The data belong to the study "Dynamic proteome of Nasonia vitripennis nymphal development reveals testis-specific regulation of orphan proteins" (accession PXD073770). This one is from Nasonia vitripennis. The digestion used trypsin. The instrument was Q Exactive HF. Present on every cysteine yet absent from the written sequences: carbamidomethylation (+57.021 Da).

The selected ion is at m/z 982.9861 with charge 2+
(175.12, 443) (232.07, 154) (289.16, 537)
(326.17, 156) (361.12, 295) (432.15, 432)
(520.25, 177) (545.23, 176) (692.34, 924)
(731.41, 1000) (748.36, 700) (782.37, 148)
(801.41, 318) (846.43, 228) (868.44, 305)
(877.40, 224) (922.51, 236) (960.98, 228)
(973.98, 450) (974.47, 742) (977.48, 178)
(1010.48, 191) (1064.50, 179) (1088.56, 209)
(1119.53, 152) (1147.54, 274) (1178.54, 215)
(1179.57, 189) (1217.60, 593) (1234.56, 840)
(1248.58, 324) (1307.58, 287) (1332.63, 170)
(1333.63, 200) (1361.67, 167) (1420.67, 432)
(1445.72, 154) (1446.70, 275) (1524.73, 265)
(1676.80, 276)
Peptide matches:
  YAERIDEIEDVLTENR	99%
Calculated monoisotopic mass: 1963.9487 Da
Explained intensity: 57%
Cleavages seen: 11 of 15
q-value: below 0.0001
Protein: Complex I-49kD (100114733, A0A7M6UFJ3)
Location: 255-270
Species: Nasonia vitripennis
Measured neutral mass: 1963.958 Da
Annotated peaks:
(175.12, 443) [y1] (232.07, 154) [n/a] (289.16, 537) [y2]
(326.17, 156) [n/a] (361.12, 295) [n/a] (432.15, 432) [n/a]
(520.25, 177) [b4] (545.23, 176) [n/a] (692.34, 924) [n/a]
(731.41, 1000) [y6] (748.36, 700) [b6] (782.37, 148) [n/a]
(801.41, 318) [y13(2+)] (846.43, 228) [y7] (868.44, 305) [n/a]
(877.40, 224) [b7] (922.51, 236) [n/a] (960.98, 228) [n/a]
(973.98, 450) [precursor-H2O(2+)] (974.47, 742) [precursor-NH3(2+)] (977.48, 178) [n/a]
(1010.48, 191) [n/a] (1064.50, 179) [n/a] (1088.56, 209) [y9]
(1119.53, 152) [b9] (1147.54, 274) [n/a] (1178.54, 215) [n/a]
(1179.57, 189) [n/a] (1217.60, 593) [y10] (1234.56, 840) [b10]
(1248.58, 324) [n/a] (1307.58, 287) [n/a] (1332.63, 170) [y11]
(1333.63, 200) [b11] (1361.67, 167) [n/a] (1420.67, 432) [n/a]
(1445.72, 154) [y12] (1446.70, 275) [b12] (1524.73, 265) [n/a]
(1676.80, 276) [b14]